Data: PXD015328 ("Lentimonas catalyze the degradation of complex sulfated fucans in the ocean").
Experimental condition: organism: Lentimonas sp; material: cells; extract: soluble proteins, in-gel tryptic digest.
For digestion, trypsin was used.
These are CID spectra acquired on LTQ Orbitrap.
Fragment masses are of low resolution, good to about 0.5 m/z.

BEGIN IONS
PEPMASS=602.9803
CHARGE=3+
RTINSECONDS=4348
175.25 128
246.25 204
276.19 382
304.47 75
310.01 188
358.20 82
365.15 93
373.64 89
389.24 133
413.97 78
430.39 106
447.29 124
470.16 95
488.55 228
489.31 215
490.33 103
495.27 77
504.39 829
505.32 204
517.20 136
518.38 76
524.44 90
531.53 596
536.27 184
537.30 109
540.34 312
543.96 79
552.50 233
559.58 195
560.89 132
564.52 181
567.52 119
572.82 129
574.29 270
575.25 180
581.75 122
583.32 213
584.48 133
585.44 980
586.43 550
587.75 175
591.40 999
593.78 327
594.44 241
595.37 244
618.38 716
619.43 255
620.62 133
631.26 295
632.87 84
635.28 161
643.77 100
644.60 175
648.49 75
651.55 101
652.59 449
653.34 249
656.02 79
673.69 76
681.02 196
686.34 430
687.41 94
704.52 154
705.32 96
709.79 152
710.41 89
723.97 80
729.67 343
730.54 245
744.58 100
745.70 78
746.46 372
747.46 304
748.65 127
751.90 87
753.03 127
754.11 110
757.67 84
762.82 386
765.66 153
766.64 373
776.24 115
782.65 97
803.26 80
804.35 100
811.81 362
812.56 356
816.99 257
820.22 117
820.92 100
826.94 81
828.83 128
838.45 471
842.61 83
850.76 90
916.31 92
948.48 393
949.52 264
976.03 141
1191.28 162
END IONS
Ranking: {"LAVGYSLDELQNDITR": "confident, 99%"}
Calculated monoisotopic mass: 1805.9159 Da; Bond coverage: 10 of 15; Precursor neutral mass: 1805.919 Da
Peak annotations: 175.25 (y1) | 276.19 (y2) | 389.24 (y3) | 618.38 (y5) | 746.46 (y6) | 552.50 (y9(2+)) | 762.82 (y13(2+)) | 811.81 (y14(2+)) | 591.40 (b6) | 704.52 (b7) | 948.48 (b9) | 531.53 (b10(2+)) | 595.37 (b11(2+)) | 766.64 (b14(2+)) | 816.99 (b15(2+)) | 504.39 (y4 or b5) | 652.59 (y11(2+) or b12(2+)) | 619.43 (y5 iso1) | 949.52 (b9 iso1)